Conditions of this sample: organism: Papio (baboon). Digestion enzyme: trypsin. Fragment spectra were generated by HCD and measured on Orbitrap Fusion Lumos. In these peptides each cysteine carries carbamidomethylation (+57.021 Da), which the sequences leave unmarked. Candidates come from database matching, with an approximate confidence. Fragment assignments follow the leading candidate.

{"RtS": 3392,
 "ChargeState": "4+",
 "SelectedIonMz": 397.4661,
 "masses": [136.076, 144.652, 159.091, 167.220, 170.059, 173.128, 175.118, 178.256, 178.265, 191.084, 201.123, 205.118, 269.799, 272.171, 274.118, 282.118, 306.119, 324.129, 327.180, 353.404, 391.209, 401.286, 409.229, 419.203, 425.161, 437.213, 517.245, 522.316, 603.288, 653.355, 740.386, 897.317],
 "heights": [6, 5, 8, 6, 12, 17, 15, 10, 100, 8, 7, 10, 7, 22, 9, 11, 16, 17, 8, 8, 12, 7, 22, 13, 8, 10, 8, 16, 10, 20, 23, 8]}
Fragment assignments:
- int SI-CO, 173.128
- y1, 175.118
- int SI, 201.123
- y3++, 205.118
- y2, 272.171
- b3-H2O, 306.119
- b3, 324.129
- y5++, 327.180
- y3, 409.229
- b4-H2O, 419.203
- b4, 437.213
- y4, 522.316
- b6-H2O, 603.288
- y5, 653.355
- y6, 740.386
Best match: EGHLPSILSMIHPR (0.99)
Molecular formula: C70H115N21O19S; Mass error: -2.9 ppm; Explained intensity: 49%; Source protein: Solute carrier family 7 member 5 (SLC7A5, A0A096N2R0); Position in protein: 356-369; Residues whose order the peaks leave open: E1-H3, P5-L8